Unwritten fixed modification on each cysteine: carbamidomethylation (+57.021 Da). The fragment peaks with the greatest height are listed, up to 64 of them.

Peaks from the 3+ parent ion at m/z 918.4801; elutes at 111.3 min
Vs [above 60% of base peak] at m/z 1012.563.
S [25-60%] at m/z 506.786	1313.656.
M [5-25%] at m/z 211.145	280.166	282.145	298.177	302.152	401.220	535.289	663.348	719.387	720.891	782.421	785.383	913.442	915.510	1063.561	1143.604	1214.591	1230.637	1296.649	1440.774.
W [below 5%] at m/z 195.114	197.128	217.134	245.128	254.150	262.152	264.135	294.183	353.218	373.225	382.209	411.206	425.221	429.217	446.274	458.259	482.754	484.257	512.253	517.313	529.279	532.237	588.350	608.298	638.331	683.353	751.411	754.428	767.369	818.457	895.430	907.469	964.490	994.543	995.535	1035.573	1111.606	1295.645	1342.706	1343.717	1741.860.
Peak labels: 262.152 [y2 +SR]; 446.274 [y4 +AL]; 517.313 [y5 +A]; 588.350 [y6 +A]; 719.387 [y7 +M]; 818.457 [y8 +V]; 915.510 [y9 +P]; 458.259 [y9^2]; 1012.563 [y10 +P]; 506.786 [y10^2]; 1143.604 [y11 +M]; 1230.637 [y12 +S]; 1343.717 [y13 +L]; 1440.774 [y14 +P]; 720.891 [y14^2]; 1111.606 [y22^2]; 532.237 [b5]; 785.383 [b8 +PGV]; 913.442 [b9 +Q]; 1214.591 [b12 +PFG]; 1313.656 [b13 +V]; 1741.860 [b17]; 245.128 [y2-NH3]; 401.220 [y8-NH3^2]; 994.543 [y10-H2O]; 995.535 [y10-NH3]; 767.369 [b8-H2O]; 895.430 [b9-H2O]; 1295.645 [b13-H2O]; 195.114 [internal-PP]; 197.128 [internal-VP]; 211.145 [internal-PL]; 254.150 [internal-PGV]; 264.135 [internal-SPP-H2O]; 280.166 [internal-PLS-H2O]; 282.145 [internal-SPP]; 294.183 [internal-PPV]; 298.177 [internal-PLS]; 302.152 [internal-PFG]; 382.209 [internal-PGVQ]; 425.221 [internal-MPPV]; 429.217 [internal-PLSM]; 535.289 [internal-PPSPGV]; 1296.649 [b13-H2O 13C]
Interpretation: YSPPSPGVQPFGVPLSMPPVMAAALSR
Conf.: 99%
Calculated mass: 2752.4081 Da
Error: +3.8 ppm
Bonds covered: 16 of 26
Neutral mass: 2752.418 Da
Residues the ladder does not order: Y1-S5, P6-V8, P10-G12, A24-L25, S26-R27

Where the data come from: This sample is of Homo sapiens origin. Experimental condition: treatment: SP1 motif DNA; method: label-free; reduction/alkylation: DTT and iodoacetamide. Proteins were proteolysed with trypsin. Note that fragmentation was by HCD.